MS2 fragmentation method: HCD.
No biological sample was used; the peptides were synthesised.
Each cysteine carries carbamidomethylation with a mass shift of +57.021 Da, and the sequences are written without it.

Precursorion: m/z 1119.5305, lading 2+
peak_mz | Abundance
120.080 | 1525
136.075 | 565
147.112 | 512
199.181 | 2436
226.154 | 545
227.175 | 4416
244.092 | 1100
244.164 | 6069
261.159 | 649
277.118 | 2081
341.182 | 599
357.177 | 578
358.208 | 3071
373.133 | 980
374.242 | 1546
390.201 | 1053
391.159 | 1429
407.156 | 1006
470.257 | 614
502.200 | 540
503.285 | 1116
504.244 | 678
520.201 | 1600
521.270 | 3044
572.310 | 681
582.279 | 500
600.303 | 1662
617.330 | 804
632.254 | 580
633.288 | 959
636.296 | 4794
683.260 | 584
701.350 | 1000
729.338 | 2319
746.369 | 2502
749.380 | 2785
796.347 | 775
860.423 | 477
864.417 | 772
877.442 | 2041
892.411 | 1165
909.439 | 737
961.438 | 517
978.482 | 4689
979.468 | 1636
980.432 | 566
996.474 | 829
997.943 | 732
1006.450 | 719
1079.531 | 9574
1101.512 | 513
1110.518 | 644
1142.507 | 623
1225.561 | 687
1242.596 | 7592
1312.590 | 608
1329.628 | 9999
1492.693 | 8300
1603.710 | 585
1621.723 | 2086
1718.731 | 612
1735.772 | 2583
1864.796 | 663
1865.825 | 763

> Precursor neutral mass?
2237.046 Da, obtained as 2 × (m/z − 1.00728).

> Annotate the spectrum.
y1 (147.11), y2 (244.16), y3 (358.21), y4 (521.27), y5 (636.30), y6 (749.38), y7 (877.44), y8 (978.48), y9 (1079.53), y10 (1242.60), y11 (1329.63), y12 (1492.69), y13 (1621.72), y14 (1735.77), y16^2+ (1006.45), b2 (227.18), b3 (374.24), b4 (503.29), b5 (617.33), b6 (746.37), b7 (909.44), b8 (996.47), y2-18 (226.15), y3-17 (341.18), y4-17 (504.24), y10-17 (1225.56), y11-17 (1312.59), y13-18 (1603.71), y14-17 (1718.73), y16-17^2+ (997.94), b5-17 (600.30), b6-17 (729.34), b7-17 (892.41), b9-17 (1142.51), a2 (199.18), prec-18^2+ (1110.52), int. EN (244.09), int. LF (261.16), int. FE (277.12), int. QID (357.18), int. ENE (373.13), int. LFE (390.20), int. FEN (391.16), int. NEY (407.16), int. FENE (520.20), F immonium (120.08), Y immonium (136.08)

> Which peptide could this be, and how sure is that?
LLFENEYSYTTQIDYNPK
Assignment confidence: near certain, 99%

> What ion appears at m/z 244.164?
For m/z 244.164, the assignment is y2: the last 2 residues (PK), charge 1+.